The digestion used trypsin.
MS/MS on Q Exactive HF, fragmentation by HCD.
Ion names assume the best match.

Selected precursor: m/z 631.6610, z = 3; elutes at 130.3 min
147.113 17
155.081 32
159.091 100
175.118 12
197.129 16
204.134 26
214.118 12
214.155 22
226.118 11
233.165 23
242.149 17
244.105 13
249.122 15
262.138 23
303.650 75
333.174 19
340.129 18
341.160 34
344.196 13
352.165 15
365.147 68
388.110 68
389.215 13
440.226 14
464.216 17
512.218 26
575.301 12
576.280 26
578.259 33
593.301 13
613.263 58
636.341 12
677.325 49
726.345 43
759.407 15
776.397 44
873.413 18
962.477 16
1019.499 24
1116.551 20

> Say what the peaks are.
147.113 [y1] | 155.081 [int(PG)] | 159.091 [W immonium] | 214.118 [int(VN)] | 214.155 [a2] | 226.118 [int(APG)] | 242.149 [b2] | 244.105 [int(GW)] | 262.138 [y2] | 333.174 [y3] | 341.160 [int(PGW)] | 352.165 [int(FFG)] | 389.215 [b3] | 440.226 [int(PGWV)] | 464.216 [y4] | 575.301 [b5-H2O] | 576.280 [b5-NH3] | 578.259 [y5] | 593.301 [b5] | 677.325 [y6] | 759.407 [b7-H2O] | 776.397 [y7] | 962.477 [y8] | 1019.499 [y9] | 1116.551 [y10]

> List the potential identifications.
1. QIFFGLAPGWVVNMADK (confident)

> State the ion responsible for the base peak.
m/z 159.091 is labelled W immonium, which refers to the immonium ion of tryptophan.

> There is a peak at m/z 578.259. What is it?
That peak, m/z 578.259, is y5: the last 5 residues (NMADK), charge 1+.